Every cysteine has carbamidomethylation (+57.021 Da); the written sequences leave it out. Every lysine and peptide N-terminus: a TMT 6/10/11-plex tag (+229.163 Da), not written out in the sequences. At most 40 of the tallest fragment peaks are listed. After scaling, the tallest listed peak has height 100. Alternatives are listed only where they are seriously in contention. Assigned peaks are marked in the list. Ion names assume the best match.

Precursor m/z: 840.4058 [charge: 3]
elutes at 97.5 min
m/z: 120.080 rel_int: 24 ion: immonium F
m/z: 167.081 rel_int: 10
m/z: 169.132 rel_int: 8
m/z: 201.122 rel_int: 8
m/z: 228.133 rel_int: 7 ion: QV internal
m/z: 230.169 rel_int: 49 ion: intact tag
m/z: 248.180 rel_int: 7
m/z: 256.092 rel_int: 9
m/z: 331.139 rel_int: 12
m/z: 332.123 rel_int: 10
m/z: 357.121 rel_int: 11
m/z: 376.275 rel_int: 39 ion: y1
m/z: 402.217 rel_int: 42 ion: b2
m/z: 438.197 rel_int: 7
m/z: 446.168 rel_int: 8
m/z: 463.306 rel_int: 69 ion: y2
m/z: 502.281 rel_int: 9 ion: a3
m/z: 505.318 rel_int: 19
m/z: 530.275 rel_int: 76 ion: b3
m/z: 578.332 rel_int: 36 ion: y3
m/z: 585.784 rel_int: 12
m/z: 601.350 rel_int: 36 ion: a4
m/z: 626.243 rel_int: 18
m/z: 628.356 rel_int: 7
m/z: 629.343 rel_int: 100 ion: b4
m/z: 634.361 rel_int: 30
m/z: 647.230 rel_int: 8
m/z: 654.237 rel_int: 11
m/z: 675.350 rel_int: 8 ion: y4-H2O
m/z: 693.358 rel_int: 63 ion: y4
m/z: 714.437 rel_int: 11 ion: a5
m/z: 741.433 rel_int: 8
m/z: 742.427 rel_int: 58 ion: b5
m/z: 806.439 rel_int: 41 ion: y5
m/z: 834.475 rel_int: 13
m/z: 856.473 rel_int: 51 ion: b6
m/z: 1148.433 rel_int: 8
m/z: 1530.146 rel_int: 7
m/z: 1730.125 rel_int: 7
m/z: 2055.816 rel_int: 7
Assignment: GDQVLNFS[Phospho]DAEDLIDDSK
Conf.: almost certain, 99%
Mods: phosphorylation on S8 | Elemental formula: C99[13C]8H170N23[15N]2O42P | Monoisotopic mass: 2518.1882 Da | Mass error: +2.9 ppm | Share of listed intensity explained: 75% | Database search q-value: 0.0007 | From protein: Microspherule protein 1 (MCRS1, Q96EZ8) | Taxon: Homo sapiens | Observed mass: 2518.196 Da

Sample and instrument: The sample is from Homo sapiens. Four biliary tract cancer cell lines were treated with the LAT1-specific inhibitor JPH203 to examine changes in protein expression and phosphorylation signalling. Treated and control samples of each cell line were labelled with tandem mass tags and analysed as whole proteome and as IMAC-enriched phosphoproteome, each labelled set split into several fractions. Experimental condition: strain: KKU-213; material: biliary tract cancer cells; extract: IMAC phosphopeptide enrichment. Peptides were generated by digestion with trypsin. Tandem mass spectra were obtained on Q Exactive.